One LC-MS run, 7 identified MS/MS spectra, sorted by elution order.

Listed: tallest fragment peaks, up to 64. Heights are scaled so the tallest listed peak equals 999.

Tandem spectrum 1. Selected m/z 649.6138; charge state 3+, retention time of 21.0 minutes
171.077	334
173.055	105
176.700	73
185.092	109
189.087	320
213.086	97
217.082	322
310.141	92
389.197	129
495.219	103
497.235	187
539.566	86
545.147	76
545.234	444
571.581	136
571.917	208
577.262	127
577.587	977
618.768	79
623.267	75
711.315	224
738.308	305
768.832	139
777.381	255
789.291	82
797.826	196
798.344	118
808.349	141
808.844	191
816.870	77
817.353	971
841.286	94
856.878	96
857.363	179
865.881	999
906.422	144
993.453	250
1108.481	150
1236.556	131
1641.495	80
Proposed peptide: TDPPDGQQDSEC[+125.0477]NR[+10.0083]NK[+8.0142] (0.90)
Explained peaks:
171.077	334	n/a
173.055	105	internal-DG
176.700	73	n/a
185.092	109	internal-DP-CO
189.087	320	a2+
213.086	97	internal-DP
217.082	322	b2+
310.141	92	internal-DPP
389.197	129	y5++
495.219	103	internal-PPDGQ
497.235	187	y7++
539.566	86	n/a
545.147	76	n/a
545.234	444	n/a
571.581	136	n/a
571.917	208	n/a
577.262	127	n/a
577.587	977	y14+++
618.768	79	y9++
623.267	75	n/a
711.315	224	y11++
738.308	305	n/a
768.832	139	y12++
777.381	255	y5+
789.291	82	n/a
797.826	196	n/a
798.344	118	n/a
808.349	141	y13-H2O++
808.844	191	y13-NH3++
816.870	77	n/a
817.353	971	y13++
841.286	94	n/a
856.878	96	y14-H2O++
857.363	179	y14-NH3++
865.881	999	y14++
906.422	144	y6+
993.453	250	y7+
1108.481	150	y8+
1236.556	131	y9+
1641.495	80	n/a

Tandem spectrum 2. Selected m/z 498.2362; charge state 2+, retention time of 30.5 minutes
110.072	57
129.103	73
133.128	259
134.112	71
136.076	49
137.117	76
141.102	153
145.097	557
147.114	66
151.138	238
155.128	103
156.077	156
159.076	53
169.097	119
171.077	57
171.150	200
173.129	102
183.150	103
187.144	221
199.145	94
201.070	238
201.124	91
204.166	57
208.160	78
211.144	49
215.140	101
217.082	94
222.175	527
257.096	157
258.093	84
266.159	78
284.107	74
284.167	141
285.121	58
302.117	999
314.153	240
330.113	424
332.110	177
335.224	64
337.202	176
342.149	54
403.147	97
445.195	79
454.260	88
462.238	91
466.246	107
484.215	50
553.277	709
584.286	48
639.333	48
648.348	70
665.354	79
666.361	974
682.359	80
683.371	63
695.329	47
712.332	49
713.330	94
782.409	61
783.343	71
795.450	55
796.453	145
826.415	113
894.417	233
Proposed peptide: TC[+125.0477]LSEDAK[+4.0251] (0.90)
Explained peaks:
110.072	57	n/a
129.103	73	n/a
133.128	259	y1-H2O+
134.112	71	y1-NH3+
136.076	49	n/a
137.117	76	n/a
141.102	153	n/a
145.097	557	n/a
147.114	66	n/a
151.138	238	y1+
155.128	103	n/a
156.077	156	n/a
159.076	53	n/a
169.097	119	n/a
171.077	57	n/a
171.150	200	n/a
173.129	102	internal-LS-CO
183.150	103	n/a
187.144	221	n/a
199.145	94	n/a
201.070	238	n/a
201.124	91	internal-LS
204.166	57	y2-H2O+
208.160	78	n/a
211.144	49	n/a
215.140	101	n/a
217.082	94	internal-SE
222.175	527	y2+
257.096	157	n/a
258.093	84	n/a
266.159	78	n/a
284.107	74	n/a
284.167	141	n/a
285.121	58	n/a
302.117	999	a2+
314.153	240	internal-C[+125.0477]L-CO
330.113	424	b2+
332.110	177	internal-SED
335.224	64	n/a
337.202	176	y3+
342.149	54	internal-C[+125.0477]L
403.147	97	internal-SEDA
445.195	79	internal-LSED
454.260	88	n/a
462.238	91	n/a
466.246	107	y4+
484.215	50	n/a
553.277	709	y5+
584.286	48	n/a
639.333	48	n/a
648.348	70	y6-H2O+
665.354	79	n/a
666.361	974	y6+
682.359	80	n/a
683.371	63	n/a
695.329	47	n/a
712.332	49	n/a
713.330	94	n/a
782.409	61	n/a
783.343	71	n/a
795.450	55	n/a
796.453	145	n/a
826.415	113	n/a
894.417	233	y7+

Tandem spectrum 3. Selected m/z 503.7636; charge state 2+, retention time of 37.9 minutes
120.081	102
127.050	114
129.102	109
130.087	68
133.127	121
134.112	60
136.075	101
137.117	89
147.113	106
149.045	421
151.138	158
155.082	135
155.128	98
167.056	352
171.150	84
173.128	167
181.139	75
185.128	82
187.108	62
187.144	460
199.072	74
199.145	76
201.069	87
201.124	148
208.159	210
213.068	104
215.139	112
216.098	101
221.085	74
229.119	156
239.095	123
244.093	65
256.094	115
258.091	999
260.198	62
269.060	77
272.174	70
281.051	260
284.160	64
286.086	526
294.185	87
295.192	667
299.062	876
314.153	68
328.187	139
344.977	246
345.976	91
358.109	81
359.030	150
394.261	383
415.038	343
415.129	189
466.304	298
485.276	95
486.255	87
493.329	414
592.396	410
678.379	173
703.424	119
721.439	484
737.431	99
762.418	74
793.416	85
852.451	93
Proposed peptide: GC[+125.0477]EVVVSGK[+4.0251] (0.90)
Explained peaks:
120.081	102	n/a
127.050	114	n/a
129.102	109	n/a
130.087	68	n/a
133.127	121	y1-H2O+
134.112	60	y1-NH3+
136.075	101	n/a
137.117	89	n/a
147.113	106	n/a
149.045	421	n/a
151.138	158	y1+
155.082	135	n/a
155.128	98	n/a
167.056	352	n/a
171.150	84	n/a
173.128	167	n/a
181.139	75	n/a
185.128	82	n/a
187.108	62	n/a
187.144	460	n/a
199.072	74	n/a
199.145	76	n/a
201.069	87	n/a
201.124	148	n/a
208.159	210	y2+
213.068	104	n/a
215.139	112	n/a
216.098	101	n/a
221.085	74	n/a
229.119	156	n/a
239.095	123	n/a
244.093	65	n/a
256.094	115	n/a
258.091	999	a2+
260.198	62	n/a
269.060	77	n/a
272.174	70	n/a
281.051	260	n/a
284.160	64	n/a
286.086	526	b2+
294.185	87	n/a
295.192	667	y3+
299.062	876	n/a
314.153	68	n/a
328.187	139	internal-EVV
344.977	246	n/a
345.976	91	n/a
358.109	81	n/a
359.030	150	n/a
394.261	383	y4+
415.038	343	n/a
415.129	189	b3+
466.304	298	n/a
485.276	95	n/a
486.255	87	n/a
493.329	414	y5+
592.396	410	y6+
678.379	173	n/a
703.424	119	y7-H2O+
721.439	484	y7+
737.431	99	n/a
762.418	74	n/a
793.416	85	n/a
852.451	93	n/a

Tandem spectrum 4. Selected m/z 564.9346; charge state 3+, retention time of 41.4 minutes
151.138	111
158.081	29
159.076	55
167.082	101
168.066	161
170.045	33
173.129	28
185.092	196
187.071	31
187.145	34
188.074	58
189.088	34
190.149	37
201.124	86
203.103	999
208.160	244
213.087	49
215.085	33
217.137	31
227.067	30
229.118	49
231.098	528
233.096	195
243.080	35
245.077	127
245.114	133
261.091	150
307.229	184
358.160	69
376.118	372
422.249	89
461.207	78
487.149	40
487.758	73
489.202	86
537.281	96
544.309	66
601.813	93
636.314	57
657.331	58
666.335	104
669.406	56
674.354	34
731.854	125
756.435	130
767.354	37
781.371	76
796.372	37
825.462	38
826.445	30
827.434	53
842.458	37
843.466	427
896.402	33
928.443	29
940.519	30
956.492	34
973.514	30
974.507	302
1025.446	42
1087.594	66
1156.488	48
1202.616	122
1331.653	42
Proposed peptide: TEMEDLMSSK(+4)DDVGK(+4) (0.99)
Modified residues: a SILAC label on K10 and a SILAC label on K15; Monoisotopic mass: 1691.7834 Da; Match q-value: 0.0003
Explained peaks:
151.138	111	y1+
158.081	29	n/a
159.076	55	n/a
167.082	101	n/a
168.066	161	n/a
170.045	33	n/a
173.129	28	n/a
185.092	196	n/a
187.071	31	n/a
187.145	34	n/a
188.074	58	n/a
189.088	34	n/a
190.149	37	y2-H2O+
201.124	86	internal-DL-CO
203.103	999	a2+
208.160	244	y2+
213.087	49	b2-H2O+
215.085	33	n/a
217.137	31	n/a
227.067	30	internal-ED-H2O
229.118	49	internal-DL
231.098	528	b2+
233.096	195	internal-EM-CO
243.080	35	internal-EM-H2O
245.077	127	internal-ED
245.114	133	n/a
261.091	150	internal-EM
307.229	184	y3+
358.160	69	internal-EDL
376.118	372	internal-MED
422.249	89	n/a
461.207	78	n/a
487.149	40	n/a
487.758	73	y9++
489.202	86	internal-MEDL
537.281	96	y5+
544.309	66	n/a
601.813	93	y11++
636.314	57	n/a
657.331	58	y12-H2O++
666.335	104	y12++
669.406	56	y6+
674.354	34	n/a
731.854	125	y13++
756.435	130	y7+
767.354	37	n/a
781.371	76	n/a
796.372	37	y14++
825.462	38	y8-H2O+
826.445	30	y8-NH3+
827.434	53	n/a
842.458	37	n/a
843.466	427	y8+
896.402	33	n/a
928.443	29	n/a
940.519	30	n/a
956.492	34	y9-H2O+
973.514	30	n/a
974.507	302	y9+
1025.446	42	n/a
1087.594	66	y10+
1156.488	48	n/a
1202.616	122	y11+
1331.653	42	y12+

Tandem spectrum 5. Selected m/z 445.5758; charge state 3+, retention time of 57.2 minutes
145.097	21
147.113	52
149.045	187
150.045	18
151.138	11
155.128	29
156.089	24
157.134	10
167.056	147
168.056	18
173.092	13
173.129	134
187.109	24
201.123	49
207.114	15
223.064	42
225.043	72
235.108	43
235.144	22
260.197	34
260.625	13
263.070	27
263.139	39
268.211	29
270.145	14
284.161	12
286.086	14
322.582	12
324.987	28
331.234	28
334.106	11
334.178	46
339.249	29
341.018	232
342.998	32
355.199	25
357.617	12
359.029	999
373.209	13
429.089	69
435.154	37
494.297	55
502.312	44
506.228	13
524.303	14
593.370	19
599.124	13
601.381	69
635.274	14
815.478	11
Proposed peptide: TVTAM(ox)DVVYALK(+8) (0.99)
Modified residues: oxidation on M5 and a heavy SILAC label on K12; Monoisotopic mass: 1333.7043 Da; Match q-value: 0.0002
Explained peaks:
145.097	21	n/a
147.113	52	n/a
149.045	187	n/a
150.045	18	n/a
151.138	11	n/a
155.128	29	y1+
156.089	24	n/a
157.134	10	n/a
167.056	147	n/a
168.056	18	n/a
173.092	13	n/a
173.129	134	a2+
187.109	24	n/a
201.123	49	b2+
207.114	15	n/a
223.064	42	n/a
225.043	72	n/a
235.108	43	n/a
235.144	22	n/a
260.197	34	n/a
260.625	13	n/a
263.070	27	n/a
263.139	39	n/a
268.211	29	y2+
270.145	14	n/a
284.161	12	b3-H2O+
286.086	14	n/a
322.582	12	n/a
324.987	28	n/a
331.234	28	n/a
334.106	11	n/a
334.178	46	n/a
339.249	29	y3+
341.018	232	n/a
342.998	32	n/a
355.199	25	b4-H2O+
357.617	12	n/a
359.029	999	n/a
373.209	13	b4+
429.089	69	n/a
435.154	37	n/a
494.297	55	n/a
502.312	44	y4+
506.228	13	n/a
524.303	14	n/a
593.370	19	n/a
599.124	13	n/a
601.381	69	y5+
635.274	14	b6+
815.478	11	y7+

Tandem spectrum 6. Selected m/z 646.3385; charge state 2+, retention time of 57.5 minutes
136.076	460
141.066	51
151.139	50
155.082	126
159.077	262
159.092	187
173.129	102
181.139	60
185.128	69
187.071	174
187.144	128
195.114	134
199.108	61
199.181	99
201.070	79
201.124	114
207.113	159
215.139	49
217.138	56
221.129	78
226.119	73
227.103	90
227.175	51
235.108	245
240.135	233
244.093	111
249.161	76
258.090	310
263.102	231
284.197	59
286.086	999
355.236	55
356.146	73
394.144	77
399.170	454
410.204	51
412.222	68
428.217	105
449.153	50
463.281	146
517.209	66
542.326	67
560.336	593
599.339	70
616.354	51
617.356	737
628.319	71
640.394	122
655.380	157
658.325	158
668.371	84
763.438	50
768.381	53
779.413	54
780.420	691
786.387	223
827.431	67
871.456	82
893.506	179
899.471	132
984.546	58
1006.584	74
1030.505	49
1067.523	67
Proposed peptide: GC[+125.0477]LLYGPPGTGK[+4.0251] (0.90)
Explained peaks:
136.076	460	imm. Y
141.066	51	internal-GT-H2O
151.139	50	y1+
155.082	126	internal-GP
159.077	262	internal-GT
159.092	187	n/a
173.129	102	n/a
181.139	60	n/a
185.128	69	n/a
187.071	174	n/a
187.144	128	n/a
195.114	134	internal-PP
199.108	61	n/a
199.181	99	internal-LL-CO
201.070	79	n/a
201.124	114	n/a
207.113	159	n/a
215.139	49	n/a
217.138	56	n/a
221.129	78	n/a
226.119	73	n/a
227.103	90	n/a
227.175	51	internal-LL
235.108	245	n/a
240.135	233	n/a
244.093	111	n/a
249.161	76	n/a
258.090	310	a2+
263.102	231	n/a
284.197	59	n/a
286.086	999	b2+
355.236	55	n/a
356.146	73	n/a
394.144	77	n/a
399.170	454	b3+
410.204	51	internal-PPGTG
412.222	68	n/a
428.217	105	n/a
449.153	50	n/a
463.281	146	y5+
517.209	66	n/a
542.326	67	y6-H2O+
560.336	593	y6+
599.339	70	n/a
616.354	51	n/a
617.356	737	y7+
628.319	71	n/a
640.394	122	n/a
655.380	157	n/a
658.325	158	n/a
668.371	84	n/a
763.438	50	n/a
768.381	53	n/a
779.413	54	n/a
780.420	691	y8+
786.387	223	n/a
827.431	67	n/a
871.456	82	n/a
893.506	179	y9+
899.471	132	n/a
984.546	58	n/a
1006.584	74	y10+
1030.505	49	n/a
1067.523	67	n/a

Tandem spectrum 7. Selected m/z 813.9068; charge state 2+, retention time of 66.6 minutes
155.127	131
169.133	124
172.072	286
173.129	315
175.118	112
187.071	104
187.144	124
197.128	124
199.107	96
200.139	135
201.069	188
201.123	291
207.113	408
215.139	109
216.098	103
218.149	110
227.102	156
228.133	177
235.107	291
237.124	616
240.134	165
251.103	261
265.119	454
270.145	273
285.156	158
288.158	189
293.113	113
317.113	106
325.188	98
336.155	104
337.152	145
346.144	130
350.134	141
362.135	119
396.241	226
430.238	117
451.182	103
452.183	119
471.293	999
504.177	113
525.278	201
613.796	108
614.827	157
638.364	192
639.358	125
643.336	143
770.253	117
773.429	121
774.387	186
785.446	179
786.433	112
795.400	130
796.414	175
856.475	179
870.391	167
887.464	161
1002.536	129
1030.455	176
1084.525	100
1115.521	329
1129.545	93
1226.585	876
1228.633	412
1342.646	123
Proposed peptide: GNINIC[+125.0477]LMGDPGVAK (0.90)
Explained peaks:
155.127	131	n/a
169.133	124	n/a
172.072	286	b2+
173.129	315	n/a
175.118	112	n/a
187.071	104	n/a
187.144	124	n/a
197.128	124	n/a
199.107	96	n/a
200.139	135	y2-H2O+
201.069	188	n/a
201.123	291	y2-NH3+
207.113	408	n/a
215.139	109	n/a
216.098	103	n/a
218.149	110	y2+
227.102	156	n/a
228.133	177	internal-GVA
235.107	291	n/a
237.124	616	n/a
240.134	165	n/a
251.103	261	n/a
265.119	454	n/a
270.145	273	n/a
285.156	158	b3+
288.158	189	n/a
293.113	113	n/a
317.113	106	n/a
325.188	98	internal-PGVA
336.155	104	n/a
337.152	145	n/a
346.144	130	n/a
350.134	141	n/a
362.135	119	n/a
396.241	226	n/a
430.238	117	n/a
451.182	103	n/a
452.183	119	n/a
471.293	999	y5+
504.177	113	n/a
525.278	201	n/a
613.796	108	n/a
614.827	157	n/a
638.364	192	n/a
639.358	125	n/a
643.336	143	y7+
770.253	117	n/a
773.429	121	n/a
774.387	186	y8+
785.446	179	n/a
786.433	112	n/a
795.400	130	n/a
796.414	175	n/a
856.475	179	n/a
870.391	167	n/a
887.464	161	y9+
1002.536	129	n/a
1030.455	176	n/a
1084.525	100	n/a
1115.521	329	y10+
1129.545	93	n/a
1226.585	876	n/a
1228.633	412	n/a
1342.646	123	y12+

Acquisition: Derived from Homo sapiens. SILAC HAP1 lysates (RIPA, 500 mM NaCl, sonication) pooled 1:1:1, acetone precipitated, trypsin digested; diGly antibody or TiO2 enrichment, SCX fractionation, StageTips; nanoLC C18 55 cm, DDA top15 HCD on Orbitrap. Protein digestion was performed with trypsin. Spectra from Q Exactive Plus, fragmentation method HCD.